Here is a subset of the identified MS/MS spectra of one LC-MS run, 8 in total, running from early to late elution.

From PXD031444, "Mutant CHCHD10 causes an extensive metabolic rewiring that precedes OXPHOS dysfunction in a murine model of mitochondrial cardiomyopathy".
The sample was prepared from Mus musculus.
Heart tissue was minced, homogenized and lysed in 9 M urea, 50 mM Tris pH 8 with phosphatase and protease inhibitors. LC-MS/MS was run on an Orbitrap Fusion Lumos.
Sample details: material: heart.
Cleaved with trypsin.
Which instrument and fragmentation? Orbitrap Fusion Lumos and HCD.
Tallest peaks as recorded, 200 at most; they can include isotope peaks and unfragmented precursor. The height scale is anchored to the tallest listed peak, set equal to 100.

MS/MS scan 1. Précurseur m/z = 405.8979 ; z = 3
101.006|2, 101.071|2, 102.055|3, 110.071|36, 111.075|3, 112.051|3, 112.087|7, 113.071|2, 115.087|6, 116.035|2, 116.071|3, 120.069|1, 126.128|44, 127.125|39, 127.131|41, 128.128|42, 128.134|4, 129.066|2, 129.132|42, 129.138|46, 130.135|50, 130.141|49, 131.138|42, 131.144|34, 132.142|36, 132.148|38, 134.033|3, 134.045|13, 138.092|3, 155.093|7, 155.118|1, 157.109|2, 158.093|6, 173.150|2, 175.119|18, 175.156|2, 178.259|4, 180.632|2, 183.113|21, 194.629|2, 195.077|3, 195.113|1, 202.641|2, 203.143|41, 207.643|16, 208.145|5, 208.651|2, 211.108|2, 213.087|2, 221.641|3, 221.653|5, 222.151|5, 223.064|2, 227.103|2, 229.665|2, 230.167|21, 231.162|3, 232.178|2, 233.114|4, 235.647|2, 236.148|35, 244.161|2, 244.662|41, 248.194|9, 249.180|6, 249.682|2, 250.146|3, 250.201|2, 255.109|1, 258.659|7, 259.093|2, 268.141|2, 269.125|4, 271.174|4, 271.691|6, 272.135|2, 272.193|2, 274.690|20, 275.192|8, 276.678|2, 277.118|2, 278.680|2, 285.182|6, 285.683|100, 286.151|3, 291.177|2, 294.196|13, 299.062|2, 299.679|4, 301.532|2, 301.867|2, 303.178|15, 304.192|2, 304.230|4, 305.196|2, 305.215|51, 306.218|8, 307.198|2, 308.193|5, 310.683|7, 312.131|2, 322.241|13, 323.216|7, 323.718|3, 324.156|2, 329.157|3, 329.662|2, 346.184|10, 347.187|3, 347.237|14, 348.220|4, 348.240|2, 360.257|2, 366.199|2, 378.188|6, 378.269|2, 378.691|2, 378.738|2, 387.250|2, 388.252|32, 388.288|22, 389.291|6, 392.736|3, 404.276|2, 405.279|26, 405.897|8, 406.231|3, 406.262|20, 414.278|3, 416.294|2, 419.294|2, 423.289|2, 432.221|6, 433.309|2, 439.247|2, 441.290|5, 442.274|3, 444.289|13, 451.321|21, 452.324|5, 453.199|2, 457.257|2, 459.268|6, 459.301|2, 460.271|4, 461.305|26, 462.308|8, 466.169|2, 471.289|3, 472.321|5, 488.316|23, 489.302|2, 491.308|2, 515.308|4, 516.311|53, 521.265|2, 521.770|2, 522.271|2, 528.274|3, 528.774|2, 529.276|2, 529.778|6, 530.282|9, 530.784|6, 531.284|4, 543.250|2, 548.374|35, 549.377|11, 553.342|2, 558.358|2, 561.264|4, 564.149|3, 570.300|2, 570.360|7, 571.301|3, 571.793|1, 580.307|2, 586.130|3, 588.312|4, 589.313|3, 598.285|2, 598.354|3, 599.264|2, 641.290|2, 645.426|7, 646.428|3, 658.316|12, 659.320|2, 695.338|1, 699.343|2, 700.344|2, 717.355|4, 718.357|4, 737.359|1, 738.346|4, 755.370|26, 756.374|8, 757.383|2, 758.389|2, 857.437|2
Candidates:
* [TMTpro]-RPPEEQR, probable, 90%
Fragment matches: immonium Q 101.071; immonium E 102.055; immonium R-17 112.087; tag reporter 126.128; tag reporter 127.125; tag reporter 127.131; tag reporter 128.128; tag reporter 128.134; tag reporter 129.132; tag reporter 129.138; tag reporter 130.135; tag reporter 130.141; tag reporter 131.138; tag reporter 131.144; tag reporter 132.142; tag reporter 132.148; y1-18 157.109; y1-17 158.093; y1 175.119; b1^2 231.162; b2-17^2 271.174; y2-17 286.151; y2 303.178; tag ion 305.215; tag ion iso1 306.218; y5^2 329.662; y6^2 378.188; y6^2 iso1 378.691; b4^2 392.736; precursor^3 405.897; precursor^3 iso1 406.231; y3 432.221; b5^2 457.257; y4-18 543.250; y4 561.264; y5-17 641.290; y5 658.316; y5 iso1 659.320; y6-18 737.359; y6-17 738.346; y6 755.370; y6 iso1 756.374; y6 iso2 757.383; y6 iso3 758.389

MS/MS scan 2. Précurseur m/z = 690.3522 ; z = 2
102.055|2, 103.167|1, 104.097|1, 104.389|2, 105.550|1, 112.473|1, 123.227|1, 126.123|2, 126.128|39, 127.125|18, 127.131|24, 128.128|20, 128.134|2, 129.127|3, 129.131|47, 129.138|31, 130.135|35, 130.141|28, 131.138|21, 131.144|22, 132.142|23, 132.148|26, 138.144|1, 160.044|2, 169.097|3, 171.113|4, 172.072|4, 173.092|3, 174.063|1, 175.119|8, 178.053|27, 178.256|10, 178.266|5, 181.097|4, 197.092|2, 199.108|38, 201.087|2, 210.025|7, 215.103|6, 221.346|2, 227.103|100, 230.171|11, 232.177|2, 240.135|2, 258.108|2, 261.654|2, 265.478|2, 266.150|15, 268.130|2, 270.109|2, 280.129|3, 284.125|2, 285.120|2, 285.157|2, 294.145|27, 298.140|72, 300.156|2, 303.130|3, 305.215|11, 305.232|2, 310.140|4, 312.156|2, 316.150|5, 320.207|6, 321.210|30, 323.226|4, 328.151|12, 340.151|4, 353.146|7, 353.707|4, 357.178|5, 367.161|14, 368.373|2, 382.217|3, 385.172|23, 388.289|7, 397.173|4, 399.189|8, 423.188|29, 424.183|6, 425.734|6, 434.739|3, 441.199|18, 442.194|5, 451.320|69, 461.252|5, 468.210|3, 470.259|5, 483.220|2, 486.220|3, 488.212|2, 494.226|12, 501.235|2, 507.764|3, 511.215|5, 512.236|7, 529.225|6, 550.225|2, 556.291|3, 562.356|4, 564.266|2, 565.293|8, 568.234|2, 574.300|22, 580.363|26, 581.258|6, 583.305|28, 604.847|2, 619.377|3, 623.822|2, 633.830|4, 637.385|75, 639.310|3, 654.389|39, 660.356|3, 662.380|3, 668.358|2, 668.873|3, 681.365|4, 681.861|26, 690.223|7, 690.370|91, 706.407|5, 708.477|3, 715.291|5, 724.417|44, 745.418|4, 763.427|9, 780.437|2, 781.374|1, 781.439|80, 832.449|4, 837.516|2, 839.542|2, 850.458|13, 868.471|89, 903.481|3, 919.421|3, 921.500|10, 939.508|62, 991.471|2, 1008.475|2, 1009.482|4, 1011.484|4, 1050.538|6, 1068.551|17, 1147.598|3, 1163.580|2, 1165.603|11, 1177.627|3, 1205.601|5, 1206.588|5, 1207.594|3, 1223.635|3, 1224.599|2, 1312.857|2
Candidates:
* [Acetyl]-ATPEASGSGEK[TMTpro], confident, 99%
Fragment matches: immonium E 102.055; tag reporter 126.123; tag reporter 126.128; tag reporter 127.125; tag reporter 127.131; tag reporter 128.128; tag reporter 128.134; tag reporter 129.127; tag reporter 129.131; tag reporter 129.138; tag reporter 130.135; tag reporter 130.141; tag reporter 131.138; tag reporter 131.144; tag reporter 132.142; tag reporter 132.148; int TP-28 171.113; int EA-28 173.092; int TP-18 181.097; b2-18 197.092; int TP 199.108; int EA 201.087; b2 215.103; int PE 227.103; int PEA-18 280.129; b3-18 294.145; int PEA 298.140; int ASGS 303.130; tag ion 305.215; int TPE-18 310.140; b3 312.156; int TPE 328.151; y5-18^2 382.217; int PEAS 385.172; int TPEA 399.189; b4-18 423.188; y6-18^2 425.734; y6^2 434.739; b4 441.199; int PEASG 442.194; y1 451.320; y7-18^2 461.252; y7^2 470.259; b5-18 494.226; b5 512.236; int PEASGS 529.225; y2-18 562.356; y9-18^2 574.300; y2 580.363; b6-18 581.258; y9^2 583.305; y3-18 619.377; y10^2 633.830; y3 637.385; y4-18 706.407; y4 724.417; y5-18 763.427; y5 781.439; y6-18 850.458; y6 868.471; y7-18 921.500; y7 939.508; y8-18 1050.538; y8 1068.551; y9-18 1147.598; y9 1165.603

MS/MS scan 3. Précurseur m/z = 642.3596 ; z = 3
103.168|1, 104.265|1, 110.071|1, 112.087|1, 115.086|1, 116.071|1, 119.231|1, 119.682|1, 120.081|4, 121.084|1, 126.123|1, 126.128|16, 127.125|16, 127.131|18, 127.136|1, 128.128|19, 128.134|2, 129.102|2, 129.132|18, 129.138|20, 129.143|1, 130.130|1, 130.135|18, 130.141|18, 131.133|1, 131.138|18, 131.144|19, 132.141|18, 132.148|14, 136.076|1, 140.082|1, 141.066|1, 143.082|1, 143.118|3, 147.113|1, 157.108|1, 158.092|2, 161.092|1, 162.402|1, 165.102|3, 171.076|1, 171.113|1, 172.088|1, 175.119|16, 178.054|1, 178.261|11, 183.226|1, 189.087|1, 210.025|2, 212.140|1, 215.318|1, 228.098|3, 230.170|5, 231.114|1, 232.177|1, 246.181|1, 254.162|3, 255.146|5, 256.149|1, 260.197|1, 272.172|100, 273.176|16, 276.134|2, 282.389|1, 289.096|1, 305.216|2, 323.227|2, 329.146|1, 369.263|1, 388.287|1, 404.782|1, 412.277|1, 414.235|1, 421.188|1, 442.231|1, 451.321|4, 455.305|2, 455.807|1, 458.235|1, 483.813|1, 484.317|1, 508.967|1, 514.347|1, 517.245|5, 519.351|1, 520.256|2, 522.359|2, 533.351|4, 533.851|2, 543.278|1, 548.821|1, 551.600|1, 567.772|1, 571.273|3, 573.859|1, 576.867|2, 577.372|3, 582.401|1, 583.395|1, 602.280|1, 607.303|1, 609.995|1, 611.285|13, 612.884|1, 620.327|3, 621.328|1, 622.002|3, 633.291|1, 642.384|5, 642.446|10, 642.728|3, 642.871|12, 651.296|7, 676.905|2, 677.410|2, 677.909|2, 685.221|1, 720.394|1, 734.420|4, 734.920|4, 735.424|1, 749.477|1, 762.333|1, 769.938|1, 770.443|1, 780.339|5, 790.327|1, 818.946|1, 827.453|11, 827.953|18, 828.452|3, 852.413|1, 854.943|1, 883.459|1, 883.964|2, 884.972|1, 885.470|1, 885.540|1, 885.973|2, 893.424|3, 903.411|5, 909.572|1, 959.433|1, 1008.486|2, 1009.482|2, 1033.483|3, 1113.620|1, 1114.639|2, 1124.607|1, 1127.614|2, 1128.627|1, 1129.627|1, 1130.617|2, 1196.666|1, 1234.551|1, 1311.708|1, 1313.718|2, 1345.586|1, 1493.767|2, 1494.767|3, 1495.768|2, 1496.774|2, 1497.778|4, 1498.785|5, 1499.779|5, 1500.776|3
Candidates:
* [TMTpro]-K[TMTpro]ATGVSAEDADPR, confident, 99%
Fragment matches: immonium R-17 112.087; tag reporter 126.123; tag reporter 126.128; tag reporter 127.125; tag reporter 127.131; tag reporter 127.136; tag reporter 128.128; tag reporter 128.134; tag reporter 129.132; tag reporter 129.138; tag reporter 129.143; tag reporter 130.130; tag reporter 130.135; tag reporter 130.141; tag reporter 131.133; tag reporter 131.138; tag reporter 131.144; tag reporter 132.141; tag reporter 132.148; y1-18 157.108; y1-17 158.092; y1 175.119; y2-18 254.162; y2-17 255.146; y2-17 iso1 256.149; y2 272.172; y2 iso1 273.176; tag ion 305.216; b1^2 369.263; b2^2 404.782; b3^2 455.305; b3^2 iso1 455.807; y4 458.235; b4^2 483.813; b4^2 iso1 484.317; b5^2 533.351; b5^2 iso1 533.851; b6^2 576.867; b8^2 676.905; b8^2 iso1 677.410; b8^2 iso2 677.909; b9^2 734.420; b9^2 iso1 734.920; b9^2 iso2 735.424; b10^2 769.938; b10^2 iso1 770.443; b11-17^2 818.946; b11^2 827.453; b11^2 iso1 827.953; b11^2 iso2 828.452

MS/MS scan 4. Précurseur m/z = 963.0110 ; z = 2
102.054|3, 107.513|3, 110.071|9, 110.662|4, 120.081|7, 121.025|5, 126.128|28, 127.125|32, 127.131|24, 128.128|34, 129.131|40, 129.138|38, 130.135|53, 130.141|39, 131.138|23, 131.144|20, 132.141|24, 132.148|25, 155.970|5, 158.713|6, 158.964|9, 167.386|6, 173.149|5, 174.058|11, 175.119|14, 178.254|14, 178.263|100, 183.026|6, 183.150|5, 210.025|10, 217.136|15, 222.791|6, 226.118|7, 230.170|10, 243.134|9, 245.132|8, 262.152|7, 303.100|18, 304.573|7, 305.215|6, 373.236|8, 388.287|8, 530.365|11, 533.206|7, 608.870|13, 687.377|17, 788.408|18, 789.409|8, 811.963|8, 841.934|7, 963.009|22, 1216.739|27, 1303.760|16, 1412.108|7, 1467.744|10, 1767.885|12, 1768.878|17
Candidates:
* [Acetyl]-MEFTASPK[TMTpro]PQLSSR, confident, 99%
Fragment matches: immonium E 102.054; immonium F 120.081; tag reporter 126.128; tag reporter 127.125; tag reporter 127.131; tag reporter 128.128; tag reporter 129.131; tag reporter 129.138; tag reporter 130.135; tag reporter 130.141; tag reporter 131.138; tag reporter 131.144; tag reporter 132.141; tag reporter 132.148; b1 174.058; y1 175.119; y2 262.152; b2 303.100; tag ion 305.215; b4-18 533.206; y8^2 608.870; y6 687.377; y12^2 811.963; precursor^2 963.009; y8 1216.739; y9 1303.760

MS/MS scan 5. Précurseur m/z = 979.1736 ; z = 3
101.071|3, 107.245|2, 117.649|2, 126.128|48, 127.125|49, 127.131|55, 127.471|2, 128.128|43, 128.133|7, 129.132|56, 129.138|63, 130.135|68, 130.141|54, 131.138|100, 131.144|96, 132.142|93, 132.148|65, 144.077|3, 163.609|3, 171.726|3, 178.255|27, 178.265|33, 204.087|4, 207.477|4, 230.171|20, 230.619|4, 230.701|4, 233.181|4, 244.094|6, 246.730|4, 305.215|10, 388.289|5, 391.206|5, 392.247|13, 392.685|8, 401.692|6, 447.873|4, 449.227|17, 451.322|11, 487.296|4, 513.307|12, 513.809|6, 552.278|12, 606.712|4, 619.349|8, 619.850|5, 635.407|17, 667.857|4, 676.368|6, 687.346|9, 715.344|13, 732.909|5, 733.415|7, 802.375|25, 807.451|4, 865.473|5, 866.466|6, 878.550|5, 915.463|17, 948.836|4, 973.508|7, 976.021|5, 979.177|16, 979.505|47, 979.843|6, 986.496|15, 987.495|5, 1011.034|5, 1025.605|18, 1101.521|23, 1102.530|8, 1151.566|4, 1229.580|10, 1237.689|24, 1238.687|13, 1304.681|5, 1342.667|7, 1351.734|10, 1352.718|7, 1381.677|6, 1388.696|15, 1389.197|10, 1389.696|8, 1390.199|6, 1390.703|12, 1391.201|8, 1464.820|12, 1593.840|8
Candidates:
* [TMTpro]-SC[Carbamidomethyl]YSLADQLELNPDFSRPSK[TMTpro], confident, 99%
Fragment matches: immonium Q 101.071; tag reporter 126.128; tag reporter 127.125; tag reporter 127.131; tag reporter 128.128; tag reporter 128.133; tag reporter 129.132; tag reporter 129.138; tag reporter 130.135; tag reporter 130.141; tag reporter 131.138; tag reporter 131.144; tag reporter 132.142; tag reporter 132.148; int DQ 244.094; tag ion 305.215; int FSR 391.206; b1 392.247; y1 451.322; y6^2 513.307; y6^2 iso1 513.809; b2 552.278; y8^2 619.349; y8^2 iso1 619.850; y3 635.407; y9-17^2 667.857; y9^2 676.368; a3 687.346; b3 715.344; y10^2 732.909; y10^2 iso1 733.415; b4 802.375; y5 878.550; b5 915.463; precursor-17^3 973.508; precursor^3 979.177; precursor^3 iso1 979.505; precursor^3 iso2 979.843; b6 986.496; b6 iso1 987.495; y15^2 1011.034; y6 1025.605; b7 1101.521; b7 iso1 1102.530; b8 1229.580; y8 1237.689; y8 iso1 1238.687; b9 1342.667; y9 1351.734; y10 1464.820; y11 1593.840

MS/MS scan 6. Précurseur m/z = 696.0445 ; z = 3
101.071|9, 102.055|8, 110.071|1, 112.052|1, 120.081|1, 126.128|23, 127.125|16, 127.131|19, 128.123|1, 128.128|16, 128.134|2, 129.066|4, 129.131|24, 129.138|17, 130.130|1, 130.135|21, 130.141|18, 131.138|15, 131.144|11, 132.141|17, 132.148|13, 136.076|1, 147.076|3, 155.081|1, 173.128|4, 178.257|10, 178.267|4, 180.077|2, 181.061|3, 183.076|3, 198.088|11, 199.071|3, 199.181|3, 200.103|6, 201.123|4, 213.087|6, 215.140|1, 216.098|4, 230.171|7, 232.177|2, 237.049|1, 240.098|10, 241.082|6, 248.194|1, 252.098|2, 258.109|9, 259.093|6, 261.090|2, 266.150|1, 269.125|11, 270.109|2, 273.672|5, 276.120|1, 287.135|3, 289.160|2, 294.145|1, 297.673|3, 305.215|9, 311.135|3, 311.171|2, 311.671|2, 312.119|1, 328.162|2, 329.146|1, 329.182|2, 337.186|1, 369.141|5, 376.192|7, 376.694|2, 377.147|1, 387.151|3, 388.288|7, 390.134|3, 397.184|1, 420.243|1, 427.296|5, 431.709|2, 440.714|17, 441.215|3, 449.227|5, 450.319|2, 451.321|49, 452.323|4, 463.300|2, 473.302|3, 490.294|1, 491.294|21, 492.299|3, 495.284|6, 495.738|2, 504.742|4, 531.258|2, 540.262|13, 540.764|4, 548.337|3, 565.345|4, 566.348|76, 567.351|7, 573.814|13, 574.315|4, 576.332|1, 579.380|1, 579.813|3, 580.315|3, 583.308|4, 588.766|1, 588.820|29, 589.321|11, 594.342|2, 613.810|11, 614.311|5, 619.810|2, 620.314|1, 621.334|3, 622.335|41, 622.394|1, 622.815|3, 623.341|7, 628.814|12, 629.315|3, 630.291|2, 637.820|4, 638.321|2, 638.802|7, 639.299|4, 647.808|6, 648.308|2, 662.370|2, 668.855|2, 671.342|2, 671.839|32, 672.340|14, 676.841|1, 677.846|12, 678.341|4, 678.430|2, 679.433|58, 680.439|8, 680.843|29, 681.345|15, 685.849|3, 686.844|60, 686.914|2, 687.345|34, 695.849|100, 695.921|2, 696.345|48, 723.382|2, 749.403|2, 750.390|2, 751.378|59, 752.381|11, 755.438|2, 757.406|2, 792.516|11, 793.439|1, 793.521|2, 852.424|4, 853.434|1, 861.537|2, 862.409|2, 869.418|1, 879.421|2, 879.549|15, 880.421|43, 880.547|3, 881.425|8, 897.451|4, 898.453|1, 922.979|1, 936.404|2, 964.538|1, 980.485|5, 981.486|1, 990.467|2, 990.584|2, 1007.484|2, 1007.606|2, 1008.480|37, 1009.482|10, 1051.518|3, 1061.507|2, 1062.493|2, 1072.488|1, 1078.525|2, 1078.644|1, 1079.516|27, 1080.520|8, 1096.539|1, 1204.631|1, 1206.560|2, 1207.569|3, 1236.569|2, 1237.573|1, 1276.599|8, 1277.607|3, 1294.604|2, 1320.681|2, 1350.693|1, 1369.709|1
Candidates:
* [TMTpro]-WMEEQAQSLIDK[TMTpro], confident, 99%
Fragment matches: immonium Q 101.071; immonium E 102.055; tag reporter 126.128; tag reporter 127.125; tag reporter 127.131; tag reporter 128.123; tag reporter 128.128; tag reporter 128.134; tag reporter 129.131; tag reporter 129.138; tag reporter 130.130; tag reporter 130.135; tag reporter 130.141; tag reporter 131.138; tag reporter 131.144; tag reporter 132.141; tag reporter 132.148; int SL-28 173.128; int QS-18 198.088; int QA 200.103; int SL 201.123; int QS 216.098; int EQ-18 240.098; int EE-18 241.082; int EQ 258.109; int EE 259.093; int ME 261.090; int AQS-18 269.125; int AQS 287.135; tag ion 305.215; int EQA-18 311.135; int QSL-18 311.171; int QAQ 328.162; int EQA 329.146; int QSL 329.182; int EEQ-18 369.141; int EEQ 387.151; int MEE 390.134; y1 451.321; y1 iso1 452.323; a1 463.300; b1 491.294; b1 iso1 492.299; y2-18 548.337; y2 566.348; y2 iso1 567.351; a2 594.342; b2 622.335; b2 iso1 623.341; y3 679.433; y3 iso1 680.439; a3 723.382; b3 751.378; b3 iso1 752.381; y4 792.516; y4 iso1 793.521; a4 852.424; a4 iso1 853.434; y5-18 861.537; b4-18 862.409; y5 879.549; b4 880.421; y5 iso1 880.547; b4 iso1 881.425; a5 980.485; a5 iso1 981.486; b5-18 990.467; y6-17 990.584; y6 1007.606; b5 1008.480; b5 iso1 1009.482; a6 1051.518; b6-18 1061.507; b6-17 1062.493; y7 1078.644; b6 1079.516; b6 iso1 1080.520; b7 1207.569; b8-18 1276.599; b8-18 iso1 1277.607; b8 1294.604

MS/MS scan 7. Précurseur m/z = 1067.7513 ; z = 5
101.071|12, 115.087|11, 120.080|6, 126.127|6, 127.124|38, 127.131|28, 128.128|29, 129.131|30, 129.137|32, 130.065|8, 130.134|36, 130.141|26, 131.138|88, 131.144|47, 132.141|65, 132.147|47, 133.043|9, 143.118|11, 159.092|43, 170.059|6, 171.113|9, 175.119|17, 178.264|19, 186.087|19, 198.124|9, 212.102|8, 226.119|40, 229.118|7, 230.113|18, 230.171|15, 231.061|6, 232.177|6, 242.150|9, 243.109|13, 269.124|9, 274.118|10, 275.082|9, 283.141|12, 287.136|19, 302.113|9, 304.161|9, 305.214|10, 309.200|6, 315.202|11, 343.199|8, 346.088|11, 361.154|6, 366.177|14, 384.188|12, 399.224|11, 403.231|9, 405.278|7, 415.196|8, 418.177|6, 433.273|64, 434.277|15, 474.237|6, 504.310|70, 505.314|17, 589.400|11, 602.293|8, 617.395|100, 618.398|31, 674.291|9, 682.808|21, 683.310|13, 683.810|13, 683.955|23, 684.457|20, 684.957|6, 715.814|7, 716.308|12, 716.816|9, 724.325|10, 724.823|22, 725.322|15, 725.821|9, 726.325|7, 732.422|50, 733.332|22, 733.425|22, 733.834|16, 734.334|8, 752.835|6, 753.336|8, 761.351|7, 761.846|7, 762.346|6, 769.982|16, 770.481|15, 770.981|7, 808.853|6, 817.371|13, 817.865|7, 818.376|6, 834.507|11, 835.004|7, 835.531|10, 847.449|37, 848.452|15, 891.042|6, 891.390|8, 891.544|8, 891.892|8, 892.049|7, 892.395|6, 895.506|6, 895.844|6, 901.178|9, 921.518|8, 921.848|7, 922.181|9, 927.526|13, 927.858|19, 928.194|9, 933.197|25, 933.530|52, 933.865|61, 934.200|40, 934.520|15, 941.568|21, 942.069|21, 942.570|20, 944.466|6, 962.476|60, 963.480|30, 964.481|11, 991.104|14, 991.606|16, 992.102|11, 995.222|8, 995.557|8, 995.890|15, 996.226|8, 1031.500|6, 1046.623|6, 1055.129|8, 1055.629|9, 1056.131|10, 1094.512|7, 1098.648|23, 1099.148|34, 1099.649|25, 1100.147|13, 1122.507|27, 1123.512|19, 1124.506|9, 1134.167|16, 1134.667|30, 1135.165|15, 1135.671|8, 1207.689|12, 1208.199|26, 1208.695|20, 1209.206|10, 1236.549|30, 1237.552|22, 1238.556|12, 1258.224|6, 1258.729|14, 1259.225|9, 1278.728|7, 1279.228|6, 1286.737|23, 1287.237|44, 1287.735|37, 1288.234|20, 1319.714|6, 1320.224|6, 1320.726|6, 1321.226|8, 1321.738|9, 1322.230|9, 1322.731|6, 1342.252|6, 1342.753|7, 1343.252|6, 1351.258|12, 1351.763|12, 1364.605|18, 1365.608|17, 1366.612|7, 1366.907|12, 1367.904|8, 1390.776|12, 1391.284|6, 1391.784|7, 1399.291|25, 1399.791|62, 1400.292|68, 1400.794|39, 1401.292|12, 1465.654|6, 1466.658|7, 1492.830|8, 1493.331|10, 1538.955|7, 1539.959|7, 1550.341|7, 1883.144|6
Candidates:
* [TMTpro]-QAIDDDC[Carbamidomethyl]NQTGQMTAGLLDWPQGTFASQVTLEGDK[TMTpro]VK[TMTpro]VER, confident, 99%
Fragment matches: immonium Q 101.071; immonium F 120.080; tag reporter 126.127; tag reporter 127.124; tag reporter 127.131; tag reporter 128.128; tag reporter 129.131; tag reporter 129.137; tag reporter 130.134; tag reporter 130.141; tag reporter 131.138; tag reporter 131.144; tag reporter 132.141; tag reporter 132.147; immonium C(cam) 133.043; int GL-28 143.118; immonium W 159.092; int GL 171.113; y1 175.119; int GQ 186.087; int PQ-28 198.124; int QT-18 212.102; int PQ 226.119; int ID 229.118; int QT 230.113; int DD 231.061; int AGL 242.150; int NQ 243.109; int DW-28 274.118; int C[Carbamidomethyl]N 275.082; int PQG 283.141; y2-17 287.136; int DW 302.113; y2 304.161; tag ion 305.214; int TAGL 343.199; int DDD 346.088; int QMT 361.154; int PQGT 384.188; int GLLD 399.224; y3 403.231; a1 405.278; int LDW 415.196; int TGQM 418.177; b1 433.273; b1 iso1 434.277; b2 504.310; b2 iso1 505.314; a3 589.400; int PQGTFA 602.293; b3 617.395; b3 iso1 618.398; y6^2 683.955; y6^2 iso1 684.457; y6^2 iso2 684.957; b4 732.422; b4 iso1 733.425; y8^2 769.982; y8^2 iso1 770.481; y8^2 iso2 770.981; y9^2 834.507; y9^2 iso1 835.004; y4 835.531; b5 847.449; b5 iso1 848.452; y10^2 891.042; y10^2 iso1 891.544; y10^2 iso2 892.049; y20^3 933.197; y20^3 iso1 933.530; y20^3 iso2 933.865; y20^3 iso3 934.200; y11^2 941.568; y11^2 iso1 942.069; y11^2 iso2 942.570; b6-18 944.466; b6 962.476; b6 iso1 963.480; b6 iso2 964.481; y12^2 991.104; y12^2 iso1 991.606; y12^2 iso2 992.102; y21^3 995.222; y21^3 iso1 995.557; y21^3 iso2 995.890; y21^3 iso3 996.226; y13-17^2 1046.623; y13^2 1055.129; y13^2 iso1 1055.629; y13^2 iso2 1056.131; a7 1094.512; y14^2 1098.648; y14^2 iso1 1099.148; y14^2 iso2 1099.649; y14^2 iso3 1100.147; b7 1122.507; b7 iso1 1123.512; b7 iso2 1124.506; y15^2 1134.167; y15^2 iso1 1134.667; y15^2 iso2 1135.165; y15^2 iso3 1135.671; b8 1236.549; b8 iso1 1237.552; b8 iso2 1238.556; y17^2 1258.224; y17^2 iso1 1258.729; y17^2 iso2 1259.225; y18^2 1286.737; y18^2 iso1 1287.237; y18^2 iso2 1287.735; y18^2 iso3 1288.234; y19-17^2 1342.252; y19-17^2 iso1 1342.753; y19-17^2 iso2 1343.252; b9 1364.605; b9 iso1 1365.608; b9 iso2 1366.612; y6 1366.907; y6 iso1 1367.904; y20-17^2 1390.776; y20-17^2 iso1 1391.284; y20-17^2 iso2 1391.784; y20^2 1399.291; y20^2 iso1 1399.791; y20^2 iso2 1400.292; y20^2 iso3 1400.794; b10 1465.654; b10 iso1 1466.658; y8 1538.955; y8 iso1 1539.959

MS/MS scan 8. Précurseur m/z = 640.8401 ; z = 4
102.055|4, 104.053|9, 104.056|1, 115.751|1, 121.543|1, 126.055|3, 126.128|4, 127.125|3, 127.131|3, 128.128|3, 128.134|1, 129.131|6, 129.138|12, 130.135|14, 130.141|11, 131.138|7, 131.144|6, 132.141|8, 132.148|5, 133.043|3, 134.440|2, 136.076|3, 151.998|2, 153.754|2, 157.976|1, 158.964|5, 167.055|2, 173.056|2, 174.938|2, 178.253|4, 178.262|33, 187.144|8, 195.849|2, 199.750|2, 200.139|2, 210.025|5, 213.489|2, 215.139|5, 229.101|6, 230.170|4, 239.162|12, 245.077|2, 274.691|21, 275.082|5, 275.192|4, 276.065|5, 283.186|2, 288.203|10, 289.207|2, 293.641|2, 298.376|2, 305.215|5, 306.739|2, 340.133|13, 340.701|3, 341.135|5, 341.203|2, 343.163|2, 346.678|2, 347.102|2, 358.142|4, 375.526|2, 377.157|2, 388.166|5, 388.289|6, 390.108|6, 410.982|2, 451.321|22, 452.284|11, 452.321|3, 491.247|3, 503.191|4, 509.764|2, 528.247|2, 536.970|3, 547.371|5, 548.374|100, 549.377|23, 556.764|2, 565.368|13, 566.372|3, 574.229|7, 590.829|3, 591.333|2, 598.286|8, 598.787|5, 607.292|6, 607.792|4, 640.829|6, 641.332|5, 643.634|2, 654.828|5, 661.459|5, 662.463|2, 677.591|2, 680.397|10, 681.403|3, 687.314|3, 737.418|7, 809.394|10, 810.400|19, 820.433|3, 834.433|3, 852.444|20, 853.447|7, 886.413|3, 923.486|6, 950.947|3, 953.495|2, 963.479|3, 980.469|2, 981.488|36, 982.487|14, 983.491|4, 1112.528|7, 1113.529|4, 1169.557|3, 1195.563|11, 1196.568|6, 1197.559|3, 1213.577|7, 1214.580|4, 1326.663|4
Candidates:
* [TMTpro]-FLDGDEMTLADC[Carbamidomethyl]NLLPK[TMTpro], confident, 99%
Fragment matches: immonium E 102.055; immonium M 104.053; tag reporter 126.128; tag reporter 127.125; tag reporter 127.131; tag reporter 128.128; tag reporter 128.134; tag reporter 129.131; tag reporter 129.138; tag reporter 130.135; tag reporter 130.141; tag reporter 131.138; tag reporter 131.144; tag reporter 132.141; tag reporter 132.148; immonium C(cam) 133.043; int DG 173.056; int TL-28 187.144; int TL 215.139; int DE 245.077; y2^2 274.691; int C[Carbamidomethyl]N 275.082; y2^2 iso1 275.192; int DC[Carbamidomethyl] 276.065; tag ion 305.215; int ADC[Carbamidomethyl] 347.102; int C[Carbamidomethyl]NL 388.166; int DC[Carbamidomethyl]N 390.108; y1 451.321; b1 452.284; y1 iso1 452.321; int DC[Carbamidomethyl]NL 503.191; y2 548.374; y2 iso1 549.377; b2 565.368; b2 iso1 566.372; y3 661.459; y3 iso1 662.463; b3 680.397; b3 iso1 681.403; b4 737.418; b5-18 834.433; b5 852.444; b5 iso1 853.447; a6 953.495; b6-18 963.479; b6 981.488; b6 iso1 982.487; b6 iso2 983.491; b7 1112.528; b7 iso1 1113.529; b8-18 1195.563; b8-18 iso1 1196.568; b8 1213.577; b8 iso1 1214.580; b9 1326.663